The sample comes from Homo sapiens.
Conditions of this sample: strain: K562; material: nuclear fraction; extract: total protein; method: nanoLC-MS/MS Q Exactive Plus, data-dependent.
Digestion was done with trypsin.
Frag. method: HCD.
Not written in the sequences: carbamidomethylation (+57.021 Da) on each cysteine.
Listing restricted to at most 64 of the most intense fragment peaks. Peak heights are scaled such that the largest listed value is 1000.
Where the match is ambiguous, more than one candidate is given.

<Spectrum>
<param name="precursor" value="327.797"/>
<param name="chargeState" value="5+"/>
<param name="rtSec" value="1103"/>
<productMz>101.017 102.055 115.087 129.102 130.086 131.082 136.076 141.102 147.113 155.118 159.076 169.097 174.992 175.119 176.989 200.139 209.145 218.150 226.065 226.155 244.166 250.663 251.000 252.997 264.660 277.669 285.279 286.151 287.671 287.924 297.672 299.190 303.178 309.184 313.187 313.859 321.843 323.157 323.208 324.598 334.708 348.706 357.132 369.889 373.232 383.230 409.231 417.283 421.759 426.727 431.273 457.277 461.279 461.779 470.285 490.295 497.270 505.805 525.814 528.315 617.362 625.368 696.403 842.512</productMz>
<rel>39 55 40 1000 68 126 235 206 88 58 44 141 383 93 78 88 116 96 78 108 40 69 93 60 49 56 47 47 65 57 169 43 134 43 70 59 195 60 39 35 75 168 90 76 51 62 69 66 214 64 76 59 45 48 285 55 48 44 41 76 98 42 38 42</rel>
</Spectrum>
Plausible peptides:
#1 AKKEAPAPPKAEAKAK (99%)
Modified residues: none | Molecular formula: C73H127N21O21 | Monoisotopic mass: 1633.9515 Da | Backbone bonds with an ion: 11 of 15 | Source protein: Large ribosomal subunit protein uL23 (RPL23A, P62750) | Protein positions: 5-20 | Residues the ladder does not order: A1-K2, K3-E4, A11-E12, A13-K14
Annotation: imm. E 102.055; y1-18 129.102; y1-17 130.086; y1 147.113; b2 200.139; y4^2+ 209.145; y2 218.150; b5^2+ 264.660; y6^2+ 309.184; b6^2+ 313.187; y9^3+ 313.859; internal-PPK 323.208; b7^2+ 348.706; y11^3+ 369.889; y7^2+ 373.232; y4 417.283; y8^2+ 421.759; b4 457.277; y9-18^2+ 461.279; y9-18^2+ M+1 461.779; y9^2+ 470.285; internal-PKAEA 497.270; y10^2+ 505.805; b5 528.315; y6 617.362; b6 625.368; b7 696.403; y8 842.512